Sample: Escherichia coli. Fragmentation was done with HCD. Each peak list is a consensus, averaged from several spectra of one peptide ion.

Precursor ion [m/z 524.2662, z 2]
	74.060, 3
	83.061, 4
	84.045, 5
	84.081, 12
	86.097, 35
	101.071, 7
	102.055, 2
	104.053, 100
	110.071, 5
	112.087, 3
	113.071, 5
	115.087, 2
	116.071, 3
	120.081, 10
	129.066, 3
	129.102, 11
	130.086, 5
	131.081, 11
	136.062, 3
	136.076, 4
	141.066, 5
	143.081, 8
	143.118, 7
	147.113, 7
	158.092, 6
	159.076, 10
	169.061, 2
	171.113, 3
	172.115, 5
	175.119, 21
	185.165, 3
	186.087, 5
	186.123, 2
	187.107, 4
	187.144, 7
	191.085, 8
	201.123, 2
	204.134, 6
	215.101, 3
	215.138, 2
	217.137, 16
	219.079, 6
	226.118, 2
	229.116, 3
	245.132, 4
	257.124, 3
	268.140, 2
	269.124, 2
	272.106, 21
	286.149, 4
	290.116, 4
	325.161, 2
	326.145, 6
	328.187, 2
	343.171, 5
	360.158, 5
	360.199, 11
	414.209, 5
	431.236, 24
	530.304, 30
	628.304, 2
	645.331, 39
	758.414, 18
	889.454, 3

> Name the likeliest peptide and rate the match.
ASMLDVAGQR (near certain)

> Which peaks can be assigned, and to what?
84.045,imm(Q-NH3)
86.097,imm(L/I)
101.071,imm(Q)
104.053,imm(M)
112.087,imm(R-NH3)
129.066,AG internal
131.081,a2
141.066,b2-H2O
143.118,VA-CO internal
158.092,y1-NH3
159.076,b2
171.113,VA internal
175.119,y1
186.087,GQ internal
187.107,DV-CO internal
191.085,SM-CO internal
201.123,LD-CO internal
215.101,DV internal
217.137,ML-CO internal
219.079,SM internal
229.116,LD internal
245.132,ML internal
257.124,AGQ internal
272.106,b3-H2O
286.149,y2-NH3
290.116,b3
328.187,LDV internal
343.171,y3-NH3
360.158,MLD internal
360.199,y3
414.209,y4-NH3
431.236,y4
530.304,y5
628.304,y6-NH3
645.331,y6
758.414,y7
889.454,y8